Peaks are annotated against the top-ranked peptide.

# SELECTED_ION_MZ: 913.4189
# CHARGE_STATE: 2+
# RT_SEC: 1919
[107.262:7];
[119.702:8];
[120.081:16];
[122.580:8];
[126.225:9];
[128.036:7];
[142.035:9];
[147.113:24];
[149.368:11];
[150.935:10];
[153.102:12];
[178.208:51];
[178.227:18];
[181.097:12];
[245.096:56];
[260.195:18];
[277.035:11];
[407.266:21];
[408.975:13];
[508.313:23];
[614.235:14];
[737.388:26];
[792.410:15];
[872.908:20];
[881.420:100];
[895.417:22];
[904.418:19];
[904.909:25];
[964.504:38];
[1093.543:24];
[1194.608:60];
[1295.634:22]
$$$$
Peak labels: 147.11 (y(1)), 260.20 (y(2)), 407.27 (y(3)), 508.31 (y(4)), 737.39 (y(6)), 964.50 (y(8)), 1093.54 (y(9)), 1194.61 (y(10)), 1295.63 (y(11)), 245.10 (b(2)), 181.10 (b(2)-CH4SO), 614.24 (b(6)-H2O), 881.42 (prec-CH4SO++), 904.42 (prec-H2O++), 904.91 (prec-NH3++), 120.08 (immonium F)
Top candidate: PM[Oxidation]DGNTTENINDTFIK (0.99)
Precursor mass error: +1.8 ppm | Bonds covered: 10 of 15 | Neutral mass: 1824.823 Da | Cleavage: one end was not made by the enzyme

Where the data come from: The sample: run type: standard; material: synthetic tryptic peptide pool. The instrument was Orbitrap Fusion ETD, and the fragmentation method was HCD. No biological sample was used; the peptides were synthesised.